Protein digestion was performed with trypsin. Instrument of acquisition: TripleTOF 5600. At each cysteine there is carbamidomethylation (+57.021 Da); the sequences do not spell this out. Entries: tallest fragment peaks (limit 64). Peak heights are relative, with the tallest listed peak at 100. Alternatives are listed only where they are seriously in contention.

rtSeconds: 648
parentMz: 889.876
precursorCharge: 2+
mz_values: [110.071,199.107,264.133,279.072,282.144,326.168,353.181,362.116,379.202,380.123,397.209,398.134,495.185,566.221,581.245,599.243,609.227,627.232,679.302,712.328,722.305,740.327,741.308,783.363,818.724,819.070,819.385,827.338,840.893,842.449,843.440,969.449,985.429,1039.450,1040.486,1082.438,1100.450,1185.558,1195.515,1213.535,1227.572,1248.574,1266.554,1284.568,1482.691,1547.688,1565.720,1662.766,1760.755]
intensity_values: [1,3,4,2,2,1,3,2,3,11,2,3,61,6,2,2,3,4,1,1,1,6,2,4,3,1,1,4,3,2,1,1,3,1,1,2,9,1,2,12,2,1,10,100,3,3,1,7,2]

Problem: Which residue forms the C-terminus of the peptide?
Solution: Proline [P].

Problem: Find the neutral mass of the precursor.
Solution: 1777.737 Da; that is (m/z − 1.00728) times 2.

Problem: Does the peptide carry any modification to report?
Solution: Yes. Modification list: phosphorylation on T16.

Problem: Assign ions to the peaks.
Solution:
mz,ion
110.071,H immonium
199.107,y2-H3PO4
279.072,y2-H2O
380.123,y3-H2O
397.209,y4-H3PO4
398.134,y3
495.185,y4
566.221,y5
599.243,a6
609.227,b6-H2O
627.232,b6
679.302,y6
712.328,a7
722.305,b7-H2O
740.327,b7
783.363,b16-H3PO4++
827.338,b8
840.893,precursor-H3PO4++
985.429,b10
1039.450,y10
1082.438,b11-H2O
1100.450,b11
1195.515,b12-H2O
1213.535,b12
1266.554,b13-H2O
1284.568,b13
1482.691,b15
1565.720,b16-H3PO4

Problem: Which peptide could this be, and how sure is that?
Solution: EDASSHISGTDLAPTT(+79.97)P 0.98

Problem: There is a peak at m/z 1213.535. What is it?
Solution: m/z 1213.535 corresponds to b12, i.e. the first 12 residues (EDASSHISGTDL), charge 1+.